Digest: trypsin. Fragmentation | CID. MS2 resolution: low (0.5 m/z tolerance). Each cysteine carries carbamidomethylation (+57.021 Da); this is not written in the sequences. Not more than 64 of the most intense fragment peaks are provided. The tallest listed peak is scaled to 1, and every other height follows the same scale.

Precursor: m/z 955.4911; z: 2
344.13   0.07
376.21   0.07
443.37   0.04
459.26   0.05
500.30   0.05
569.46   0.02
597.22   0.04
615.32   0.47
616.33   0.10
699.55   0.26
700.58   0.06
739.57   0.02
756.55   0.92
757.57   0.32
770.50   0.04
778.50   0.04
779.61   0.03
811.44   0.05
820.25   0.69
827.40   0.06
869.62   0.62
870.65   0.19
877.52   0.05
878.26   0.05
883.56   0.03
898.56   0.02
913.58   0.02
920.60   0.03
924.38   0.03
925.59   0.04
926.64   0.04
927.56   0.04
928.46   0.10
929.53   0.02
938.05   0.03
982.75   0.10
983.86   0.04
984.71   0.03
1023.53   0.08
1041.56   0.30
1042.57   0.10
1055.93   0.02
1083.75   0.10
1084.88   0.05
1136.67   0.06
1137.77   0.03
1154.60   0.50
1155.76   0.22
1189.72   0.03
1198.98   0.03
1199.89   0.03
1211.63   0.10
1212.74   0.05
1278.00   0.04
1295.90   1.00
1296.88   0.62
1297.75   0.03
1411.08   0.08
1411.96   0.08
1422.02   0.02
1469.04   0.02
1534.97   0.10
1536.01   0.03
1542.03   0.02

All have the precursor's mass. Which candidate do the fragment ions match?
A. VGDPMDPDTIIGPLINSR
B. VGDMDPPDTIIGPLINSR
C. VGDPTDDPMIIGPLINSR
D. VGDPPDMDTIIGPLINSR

A, i.e. VGDPMDPDTIIGPLINSR.

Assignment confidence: very strong
Fragment matches: 376.21 y3; 699.55 y6; 756.55 y7; 869.62 y8; 982.75 y9; 1083.75 y10; 1295.90 y12; 1542.03 y14; 820.25 y15(2+); 877.52 y16(2+); 500.30 b5; 615.32 b6; 827.40 b8; 928.46 b9; 1041.56 b10; 1154.60 b11; 1211.63 b12; 1534.97 b15; 739.57 y7-NH3; 1023.53 b10-H2O; 1136.67 b11-H2O; 616.33 b6 isotope; 700.58 y6 isotope; 757.57 y7 isotope; 870.65 y8 isotope; 929.53 b9 isotope; 983.86 y9 isotope; 1042.57 b10 isotope; 1084.88 y10 isotope; 1137.77 b11-H2O isotope; 1155.76 b11 isotope; 1212.74 b12 isotope; 1296.88 y12 isotope; 1536.01 b15 isotope